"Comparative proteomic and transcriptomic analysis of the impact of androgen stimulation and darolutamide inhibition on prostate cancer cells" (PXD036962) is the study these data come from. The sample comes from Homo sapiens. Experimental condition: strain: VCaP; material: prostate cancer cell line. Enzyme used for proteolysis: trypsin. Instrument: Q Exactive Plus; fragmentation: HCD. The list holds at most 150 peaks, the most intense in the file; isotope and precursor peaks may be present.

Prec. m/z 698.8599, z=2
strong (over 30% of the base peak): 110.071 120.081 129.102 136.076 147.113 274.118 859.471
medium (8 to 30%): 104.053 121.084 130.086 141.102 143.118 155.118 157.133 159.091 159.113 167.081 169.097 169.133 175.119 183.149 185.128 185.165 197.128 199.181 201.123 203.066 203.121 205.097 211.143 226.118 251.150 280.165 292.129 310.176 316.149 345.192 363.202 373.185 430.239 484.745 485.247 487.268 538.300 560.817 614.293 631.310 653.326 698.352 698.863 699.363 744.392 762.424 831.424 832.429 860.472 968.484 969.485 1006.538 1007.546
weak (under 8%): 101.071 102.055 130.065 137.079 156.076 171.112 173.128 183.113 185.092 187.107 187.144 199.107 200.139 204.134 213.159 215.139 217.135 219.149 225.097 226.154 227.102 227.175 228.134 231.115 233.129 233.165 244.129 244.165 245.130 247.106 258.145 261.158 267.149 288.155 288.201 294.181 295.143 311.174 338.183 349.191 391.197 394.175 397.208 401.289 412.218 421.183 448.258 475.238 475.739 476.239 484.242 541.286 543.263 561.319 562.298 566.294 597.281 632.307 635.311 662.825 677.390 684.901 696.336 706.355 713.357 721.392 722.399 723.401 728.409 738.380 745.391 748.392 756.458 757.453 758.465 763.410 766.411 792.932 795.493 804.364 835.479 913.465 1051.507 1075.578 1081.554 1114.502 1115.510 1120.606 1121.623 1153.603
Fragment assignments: 147.113 y1 | 310.176 y2 | 397.208 y3 | 484.242 y4 | 631.310 y5 | 744.392 y6 | 831.424 y7 | 968.484 y8 | 484.745 y8(2+) | 1081.554 y9 | 541.286 y9(2+) | 203.066 b2 | 316.149 b3 | 566.294 b5 | 653.326 b6 | 766.411 b7 | 129.102 y1-H2O | 130.086 y1-NH3 | 475.739 y8-H2O(2+) | 635.311 b6-H2O | 748.392 b7-H2O | 288.155 a3 | 538.300 a5 | 338.183 int(LHS) | 485.247 int(HSIF) | 110.071 imm H | 120.081 imm F | 136.076 imm Y | 121.084 imm F+i | 137.079 imm Y+i | 632.307 y5+i | 745.391 y6+i | 832.429 y7+i | 969.485 y8+i
Proposed sequence: SDILHSIFSSYK
Probability correct: 99%
Chemical formula: C64H97N15O20 | Calculated mass: 1395.7034 Da | Bond coverage: 10 of 11 | Protein match: Importin-5 (IPO5, O00410) | Species: Homo sapiens